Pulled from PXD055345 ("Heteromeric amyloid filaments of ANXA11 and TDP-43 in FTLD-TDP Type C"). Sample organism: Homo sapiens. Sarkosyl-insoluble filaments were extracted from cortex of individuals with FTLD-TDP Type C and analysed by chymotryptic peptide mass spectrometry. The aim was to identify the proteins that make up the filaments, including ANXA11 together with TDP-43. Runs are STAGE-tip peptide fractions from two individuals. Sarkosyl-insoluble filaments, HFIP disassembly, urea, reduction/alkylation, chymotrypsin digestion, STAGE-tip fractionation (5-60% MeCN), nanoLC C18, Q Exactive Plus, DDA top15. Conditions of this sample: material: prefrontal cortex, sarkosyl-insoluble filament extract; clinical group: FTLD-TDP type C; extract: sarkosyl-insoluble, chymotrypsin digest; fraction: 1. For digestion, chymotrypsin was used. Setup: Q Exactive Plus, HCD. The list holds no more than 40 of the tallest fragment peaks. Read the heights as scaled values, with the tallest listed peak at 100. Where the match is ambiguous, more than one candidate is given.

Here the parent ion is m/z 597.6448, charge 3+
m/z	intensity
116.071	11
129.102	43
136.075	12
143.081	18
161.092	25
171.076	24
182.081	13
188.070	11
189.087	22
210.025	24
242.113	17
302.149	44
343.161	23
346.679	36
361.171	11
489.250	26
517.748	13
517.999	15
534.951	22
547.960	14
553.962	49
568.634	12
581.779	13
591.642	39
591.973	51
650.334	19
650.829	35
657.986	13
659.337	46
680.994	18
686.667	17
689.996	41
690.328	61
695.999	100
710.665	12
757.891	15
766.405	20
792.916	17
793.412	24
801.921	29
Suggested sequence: STATIPKDRETRERM (90%)
Error: +1.2 ppm | Share of listed intensity explained: 49% | Backbone bonds with an ion: 7 of 14 | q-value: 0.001 | From protein: Sickle tail protein homolog (KIAA1217, Q5T5P2) | Protein positions: 549-563
Labelled peaks: 161.092 is a2 | 171.076 is b2-H2O | 189.087 is b2 | 242.113 is b3-H2O | 343.161 is b4-H2O | 346.679 is y5(2+) | 361.171 is b4 | 489.250 is y7(2+) | 534.951 is y13(3+) | 568.634 is y14(3+) | 591.642 is precursor-H2O(3+) | 591.973 is precursor-NH3(3+) | 650.334 is y10-H2O(2+) | 650.829 is y10-NH3(2+) | 659.337 is y10(2+) | 757.891 is y12-NH3(2+) | 766.405 is y12(2+) | 792.916 is y13-H2O(2+) | 793.412 is y13-NH3(2+) | 801.921 is y13(2+)